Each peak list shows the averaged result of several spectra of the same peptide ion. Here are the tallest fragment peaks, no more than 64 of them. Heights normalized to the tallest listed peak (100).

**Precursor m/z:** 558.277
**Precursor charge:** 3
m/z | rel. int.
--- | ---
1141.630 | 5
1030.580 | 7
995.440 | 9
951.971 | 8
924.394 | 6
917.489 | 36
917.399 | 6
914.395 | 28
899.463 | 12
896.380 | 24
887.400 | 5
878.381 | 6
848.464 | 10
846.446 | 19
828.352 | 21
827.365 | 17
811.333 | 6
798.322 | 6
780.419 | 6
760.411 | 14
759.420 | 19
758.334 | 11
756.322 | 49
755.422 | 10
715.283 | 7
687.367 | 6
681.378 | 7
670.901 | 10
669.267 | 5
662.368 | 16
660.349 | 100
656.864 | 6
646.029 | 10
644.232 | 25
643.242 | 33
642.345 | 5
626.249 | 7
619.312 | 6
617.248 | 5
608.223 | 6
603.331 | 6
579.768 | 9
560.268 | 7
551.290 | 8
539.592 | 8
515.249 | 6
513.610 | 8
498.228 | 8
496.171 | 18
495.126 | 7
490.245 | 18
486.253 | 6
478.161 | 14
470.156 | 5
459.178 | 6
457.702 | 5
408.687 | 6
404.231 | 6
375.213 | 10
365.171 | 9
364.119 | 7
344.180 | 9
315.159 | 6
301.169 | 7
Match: EN[Deamidated]HNFLASVGLDDLK
Confidence: moderate
Lower-ranked matches: ENHN[Deamidated]FLASVGLDDLK, very low
Interpreted peaks (top candidate): 315.159 [ASVG internal] | 364.119 [b3-H2O] | 375.213 [y3] | 457.702 [b8 2+] | 478.161 [b4-H2O] | 490.245 [y4] | 496.171 [b4] | 498.228 [b9-H2O 2+] | 603.331 [y5] | 642.345 [y6-H2O] | 643.242 [b5] | 660.349 [y6] | 756.322 [b6] | 759.420 [y7] | 760.411 [y7 iso1] | 827.365 [b7] | 846.446 [y8] | 896.380 [b8-H2O] | 899.463 [y9-H2O] | 914.395 [b8] | 917.489 [y9] | 995.440 [b9-H2O] | 1030.580 [y10]

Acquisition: The sample was taken from Zea mays. These are CID spectra.